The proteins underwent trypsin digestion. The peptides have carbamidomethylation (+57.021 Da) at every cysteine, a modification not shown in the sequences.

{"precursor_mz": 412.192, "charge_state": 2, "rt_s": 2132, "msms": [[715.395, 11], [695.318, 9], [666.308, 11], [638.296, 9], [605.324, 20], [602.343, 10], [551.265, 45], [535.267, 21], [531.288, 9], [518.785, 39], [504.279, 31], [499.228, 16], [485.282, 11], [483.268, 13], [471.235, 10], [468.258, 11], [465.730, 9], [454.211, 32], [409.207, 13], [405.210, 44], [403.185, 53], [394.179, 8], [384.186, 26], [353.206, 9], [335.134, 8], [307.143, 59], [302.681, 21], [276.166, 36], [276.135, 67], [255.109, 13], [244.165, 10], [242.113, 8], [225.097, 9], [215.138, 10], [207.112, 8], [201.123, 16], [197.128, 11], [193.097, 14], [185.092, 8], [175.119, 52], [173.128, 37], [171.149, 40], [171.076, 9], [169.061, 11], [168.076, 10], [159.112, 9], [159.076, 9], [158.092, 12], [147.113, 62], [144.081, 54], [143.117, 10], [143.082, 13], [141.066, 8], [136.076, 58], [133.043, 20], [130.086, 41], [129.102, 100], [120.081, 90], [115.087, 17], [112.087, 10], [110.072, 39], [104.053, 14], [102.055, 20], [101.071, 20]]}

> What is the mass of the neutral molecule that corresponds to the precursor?
The value is 822.369 Da, the product of (m/z − 1.00728) and 2.

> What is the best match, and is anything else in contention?
QGSPFCK (very high)

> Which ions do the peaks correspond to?
129.102 is y(1)-H2O, 120.081 is imm F, 276.135 is y(4)++, 147.113 is y(1), 307.143 is y(2), 403.185 is precursor-H2O++, 551.265 is y(4), 130.086 is y(1)-NH3, 454.211 is y(3), 101.071 is a(1), 133.043 is imm C(cam), 499.228 is b(5)-H2O, 255.109 is b(3)-H2O, 158.092 is a(2), 169.061 is b(2)-NH3, 168.076 is b(2)-H2O, 638.296 is y(5), 695.318 is y(6), 242.113 is int GSP

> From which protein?
Endosome/lysosome-associated apoptosis and autophagy regulator 1 (Elapor1, A2AFS3), residues 283 to 289.

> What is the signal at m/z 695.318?
The peak at m/z 695.318 belongs to y(6), i.e. the last 6 residues (GSPFCK), charge 1+.